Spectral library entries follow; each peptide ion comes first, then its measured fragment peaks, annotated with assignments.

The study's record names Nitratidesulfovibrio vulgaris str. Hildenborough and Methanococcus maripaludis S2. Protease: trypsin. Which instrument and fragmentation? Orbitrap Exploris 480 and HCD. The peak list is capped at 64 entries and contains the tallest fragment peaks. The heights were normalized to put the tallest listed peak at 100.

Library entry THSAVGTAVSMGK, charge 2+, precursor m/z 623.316
104.053 5 M immonium
110.072 10 H immonium
111.951 2
129.102 13 y1-H2O+
130.086 4 y1-NH3+
147.113 8 y1+
166.062 9
167.093 13
186.124 5 y2-H2O+
195.088 24
204.078 4
204.135 19 y2+
211.120 12 a2+
221.104 4 b2-H2O+
222.088 18
225.098 4 int. HS
234.145 6
239.114 100 b2+
277.118 3
308.136 8 b3-H2O+
326.147 19 b3+
329.181 2 int. AVGT
335.176 11 y3+
347.229 3
379.173 10 b4-H2O+
397.183 13 b4+
398.195 4
422.208 30 y4+
451.234 3
468.259 4 a5+
469.243 6
478.243 4 b5-H2O+
487.254 3
496.253 12 b5+
521.277 9 y5+
529.258 2
563.787 9 y12-H2O++
568.314 4
572.794 17 y12++
583.787 3
586.325 3
592.312 7 y6+
593.304 3
596.797 4
605.321 6
605.802 3
606.256 4
614.313 27 precursor-H2O++
654.324 3 b7+
655.339 3
693.363 5 y7+
707.346 5 b8-H2O+
725.359 8 b8+
747.368 4
750.384 33 y8+
806.416 3 b9-H2O+
824.428 6 b9+
849.451 17 y9+
875.451 3
893.450 6 b10-H2O+
911.455 3 b10+
920.490 23 y10+
989.509 9 y11-H2O+
1007.521 73 y11+
Conf.: almost certain, 99%

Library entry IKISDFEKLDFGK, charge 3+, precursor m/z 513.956
102.055 3 E immonium
104.053 3
120.081 11 F immonium
129.102 100 y1-H2O+
130.087 3 y1-NH3+
147.113 7 y1+
173.129 4 int. IS-CO
186.124 2 y2-H2O+
197.166 4
201.124 5 int. IS
203.121 2
204.135 9 y2+
213.161 3
225.160 2 b2-NH3+
235.108 3 int. DF-CO
242.187 8 b2+
263.103 3 int. DF
270.182 3
284.197 3
298.141 2 int. ISD-H2O
316.151 2 int. ISD
350.136 2 int. SDF
351.203 18 y3+
354.210 2 y6++
355.270 3 b3+
357.215 2 int. KLD
416.298 2
466.232 7 y4+
470.586 5
476.258 8 y12+++
482.238 4
492.263 9 y8++
504.283 3 int. KLDF
508.273 3 precursor-NH3+++
518.268 4
518.770 7
545.341 3
549.774 6 y9++
557.326 2 b5+
579.316 11 y5+
584.295 2 y10-H2O++
593.294 26 y10++
633.324 3
640.830 3 y11-H2O++
649.836 33 y11++
676.389 2
705.376 4 y12-NH3++
706.369 2
707.413 10 y6+
713.885 20 y12++
720.354 4
791.421 4
833.437 2 b7+
835.392 6
836.450 7 y7+
948.468 5
983.523 7 y8+
1035.535 3
1036.536 4
1076.573 2
1098.551 7 y9+
1167.567 2 y10-H2O+
1185.577 14 y10+
1298.673 2 y11+
Conf.: almost certain, 99%

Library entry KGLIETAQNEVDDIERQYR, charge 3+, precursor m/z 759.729
100.076 11
101.072 9 Q immonium
104.053 11
110.072 9
120.081 63
129.103 100
136.076 14 Y immonium
143.118 10
145.098 21
147.113 13
159.092 14
160.080 9
171.114 8
173.093 17
175.120 21 y1+
185.166 10
199.181 10
205.101 15
213.160 8
221.129 11
299.210 9 b3+
302.151 10
304.163 27
377.184 15
384.299 10 a4+
412.294 8 b4+
432.740 13 y6++
490.256 19 y7++
742.492 30
748.413 22
750.916 12
751.417 16
753.720 10 precursor-H2O+++
754.050 28 precursor-NH3+++
779.420 9
816.427 9
818.402 19 y13++
824.456 20 b8-NH3+
830.464 15
843.462 9
849.148 11
849.467 38
861.506 9
868.920 38 y14++
887.505 9
906.168 20
924.443 10 y15-H2O++
933.440 62 y15++
955.193 14
961.993 9
967.954 8
974.587 10
989.982 39 y16++
1018.490 13
1036.506 8
1038.579 8
1046.533 22 y17++
1047.017 17
1073.565 8
1075.045 51 y18++
1075.534 62
1214.701 14
1215.699 21
1303.664 10
Conf.: almost certain, 99%